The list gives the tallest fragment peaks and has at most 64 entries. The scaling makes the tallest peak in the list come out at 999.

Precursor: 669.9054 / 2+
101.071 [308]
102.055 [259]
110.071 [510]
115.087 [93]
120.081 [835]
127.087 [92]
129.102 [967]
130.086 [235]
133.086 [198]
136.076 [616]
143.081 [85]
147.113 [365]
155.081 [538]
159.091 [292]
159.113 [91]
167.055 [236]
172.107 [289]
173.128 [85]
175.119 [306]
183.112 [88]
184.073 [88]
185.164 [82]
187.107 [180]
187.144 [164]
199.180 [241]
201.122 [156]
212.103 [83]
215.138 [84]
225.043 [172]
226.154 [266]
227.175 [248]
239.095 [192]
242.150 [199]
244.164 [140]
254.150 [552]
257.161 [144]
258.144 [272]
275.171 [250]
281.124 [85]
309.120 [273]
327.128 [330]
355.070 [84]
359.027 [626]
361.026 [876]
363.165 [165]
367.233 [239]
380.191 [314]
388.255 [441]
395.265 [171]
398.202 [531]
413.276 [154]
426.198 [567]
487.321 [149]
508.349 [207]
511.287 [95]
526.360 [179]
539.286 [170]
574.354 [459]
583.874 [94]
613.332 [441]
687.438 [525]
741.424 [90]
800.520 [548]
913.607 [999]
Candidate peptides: {"N[+0.9840]GPGVLLLSVLQK": 0.98}
Precursor error: +3.3 ppm
Intensity explained: 47%
Cleavages seen: 10 of 12
Observed mass: 1337.796 Da
Peak annotations: y8 (913.607), y1-H2O (129.102), b5 (426.198), PGV internal (254.150), y7 (800.520), a5 (398.202), y6 (687.438), y5 (574.354), y3 (388.255), y1 (147.113), b4 (327.128), imm(Q) (101.071), b4-H2O (309.120), y2-NH3 (258.144), y2 (275.171), PGVL internal (367.233), y1-NH3 (130.086), b6 (539.286), LLSV internal (413.276), y4 (487.321), y2-H2O (257.161), a6 (511.287), y11²⁺ (583.874), GPG internal (212.103)

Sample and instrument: Sample species: Drosophila melanogaster. Digest: trypsin. Fragmentation was carried out by HCD, with Q Exactive as the instrument.